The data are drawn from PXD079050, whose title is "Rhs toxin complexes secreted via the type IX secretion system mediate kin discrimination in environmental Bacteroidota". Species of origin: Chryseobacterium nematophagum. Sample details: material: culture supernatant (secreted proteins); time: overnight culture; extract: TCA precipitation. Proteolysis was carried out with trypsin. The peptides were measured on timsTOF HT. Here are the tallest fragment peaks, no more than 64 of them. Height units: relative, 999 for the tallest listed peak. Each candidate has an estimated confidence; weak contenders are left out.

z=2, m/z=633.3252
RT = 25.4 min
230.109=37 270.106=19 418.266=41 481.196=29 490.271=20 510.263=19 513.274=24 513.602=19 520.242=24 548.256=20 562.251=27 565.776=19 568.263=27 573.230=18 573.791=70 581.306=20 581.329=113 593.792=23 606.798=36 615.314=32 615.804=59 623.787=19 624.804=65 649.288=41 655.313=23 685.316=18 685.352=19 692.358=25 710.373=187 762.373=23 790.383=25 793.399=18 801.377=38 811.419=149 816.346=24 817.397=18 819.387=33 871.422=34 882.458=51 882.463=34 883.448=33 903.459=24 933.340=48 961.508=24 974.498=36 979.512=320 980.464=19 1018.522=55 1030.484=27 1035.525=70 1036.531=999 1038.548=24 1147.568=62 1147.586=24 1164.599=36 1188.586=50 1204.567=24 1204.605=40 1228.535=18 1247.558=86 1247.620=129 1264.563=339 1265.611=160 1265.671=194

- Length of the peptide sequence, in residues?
  Residues: 12.

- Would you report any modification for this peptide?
  None.

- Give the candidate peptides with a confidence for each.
  TQGPATEYSIAK
Match probability: 0.99

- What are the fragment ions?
  270.106: b3-NH3; 418.266: y4; 481.196: int TEYS; 562.251: int PATEY; 573.791: y11-H2O++; 581.329: y5; 624.804: parent-NH3++; 685.316: b7; 692.358: y6-H2O; 710.373: y6; 811.419: y7; 882.458: y8; 961.508: y9-H2O; 979.512: y9; 1018.522: y10-H2O; 1030.484: b10-H2O; 1036.531: y10; 1147.568: y11-NH3; 1164.599: y11

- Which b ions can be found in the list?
  b7.